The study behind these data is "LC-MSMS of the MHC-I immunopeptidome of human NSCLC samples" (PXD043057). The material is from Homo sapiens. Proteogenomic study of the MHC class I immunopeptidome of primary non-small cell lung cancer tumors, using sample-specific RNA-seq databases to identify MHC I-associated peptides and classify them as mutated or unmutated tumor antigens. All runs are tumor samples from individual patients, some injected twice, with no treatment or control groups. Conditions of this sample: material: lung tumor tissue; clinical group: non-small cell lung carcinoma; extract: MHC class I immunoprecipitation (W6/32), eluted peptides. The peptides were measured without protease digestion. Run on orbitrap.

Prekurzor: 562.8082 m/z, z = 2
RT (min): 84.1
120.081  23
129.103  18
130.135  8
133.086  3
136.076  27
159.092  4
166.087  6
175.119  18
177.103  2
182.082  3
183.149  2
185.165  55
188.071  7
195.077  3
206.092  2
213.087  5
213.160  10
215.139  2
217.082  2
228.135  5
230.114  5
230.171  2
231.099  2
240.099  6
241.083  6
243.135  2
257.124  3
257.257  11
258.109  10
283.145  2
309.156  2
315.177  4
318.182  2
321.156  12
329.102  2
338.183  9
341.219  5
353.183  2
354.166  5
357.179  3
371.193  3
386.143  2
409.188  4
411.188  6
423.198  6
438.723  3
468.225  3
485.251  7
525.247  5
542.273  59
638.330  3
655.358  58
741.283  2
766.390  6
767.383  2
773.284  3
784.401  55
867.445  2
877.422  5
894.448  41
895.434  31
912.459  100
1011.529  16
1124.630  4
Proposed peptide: LVQELGFYR (prob. 99%)
Chemical formula: C53H81N13O14
Precursor mass error: -0.7 ppm
Matched intensity: 81%
Bond coverage: 8 of 8
Order not fixed by the main ion series: none
Assigned peaks:
120.081  23 F immonium
129.103  18 ?
130.135  8 ?
133.086  3 ?
136.076  27 Y immonium
159.092  4 ?
166.087  6 ?
175.119  18 y1
177.103  2 ?
182.082  3 ?
183.149  2 ?
185.165  55 a2
188.071  7 ?
195.077  3 ?
206.092  2 ?
213.087  5 ?
213.160  10 b2
215.139  2 internal EL-28
217.082  2 ?
228.135  5 internal VQ
230.114  5 internal QE-28
230.171  2 ?
231.099  2 ?
240.099  6 internal QE-18
241.083  6 ?
243.135  2 internal EL
257.124  3 ?
257.257  11 ?
258.109  10 internal QE
283.145  2 ?
309.156  2 ?
315.177  4 ?
318.182  2 internal LGF
321.156  12 y2-17
329.102  2 ?
338.183  9 y2
341.219  5 b3
353.183  2 internal QEL-18
354.166  5 ?
357.179  3 internal VQE
371.193  3 internal QEL
386.143  2 ?
409.188  4 ?
411.188  6 ?
423.198  6 ?
438.723  3 ?
468.225  3 y3-17
485.251  7 y3
525.247  5 y4-17
542.273  59 y4
638.330  3 y5-17
655.358  58 y5
741.283  2 ?
766.390  6 y6-18
767.383  2 ?
773.284  3 ?
784.401  55 y6
867.445  2 ?
877.422  5 ?
894.448  41 y7-18
895.434  31 y7-17
912.459  100 y7
1011.529  16 y8
1124.630  4 ?